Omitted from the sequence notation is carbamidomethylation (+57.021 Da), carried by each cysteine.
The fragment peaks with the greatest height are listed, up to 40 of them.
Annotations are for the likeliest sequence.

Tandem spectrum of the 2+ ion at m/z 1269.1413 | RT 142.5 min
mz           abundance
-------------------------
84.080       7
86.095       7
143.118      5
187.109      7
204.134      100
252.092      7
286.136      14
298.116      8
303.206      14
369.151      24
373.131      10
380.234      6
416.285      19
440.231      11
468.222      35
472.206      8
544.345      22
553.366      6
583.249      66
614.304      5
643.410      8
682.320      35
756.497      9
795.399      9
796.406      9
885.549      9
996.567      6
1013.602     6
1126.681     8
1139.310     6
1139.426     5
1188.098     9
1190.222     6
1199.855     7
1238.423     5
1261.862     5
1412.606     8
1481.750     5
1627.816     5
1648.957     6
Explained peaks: 204.134 y2, 303.206 y3, 416.285 y4, 544.345 y5, 643.410 y6, 756.497 y7, 885.549 y8, 1013.602 y9, 1126.681 y10, 298.116 b2, 369.151 b3, 468.222 b4, 583.249 b5, 682.320 b6, 795.399 b7, 187.109 y2-NH3, 996.567 y9-NH3, 440.231 a4, 84.080 K-NH3 immonium, 86.095 L/I immonium
Candidate sequences: {"[Gln->pyro-Glu]-QWAVDVLDEENELQEIVQLVGK": "firm, 99%"}
Elemental formula: C113H177N27O39 | Matched intensity: 75% | Cleavages seen: 15 of 21 | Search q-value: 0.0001 | Organism: Haloferax mediterranei | Order not shown by the fragments: Q1-W2, D8-E12, G21-K22

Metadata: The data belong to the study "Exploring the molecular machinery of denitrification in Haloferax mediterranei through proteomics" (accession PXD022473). Sample source (organism): Haloferax mediterranei ATCC 33500. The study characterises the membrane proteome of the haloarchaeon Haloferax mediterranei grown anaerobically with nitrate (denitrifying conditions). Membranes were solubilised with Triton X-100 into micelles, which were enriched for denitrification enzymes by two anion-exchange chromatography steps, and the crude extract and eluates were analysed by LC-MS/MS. Conditions of this sample: strain: R-4 (ATCC 33500); material: membrane fraction (detergent micelles); genotype: wild type; treatment: anaerobic with 50 mM nitrate (denitrifying); time: 6 days anaerobic incubation; medium: 20% salt water with 0.5% yeast extract; extract: Triton X-100 solubilised membrane proteins; method: reversed-phase peptide LC, positive ESI QTOF, Auto MS/MS. The peptides result from digestion with trypsin. Precursors were fragmented using CID.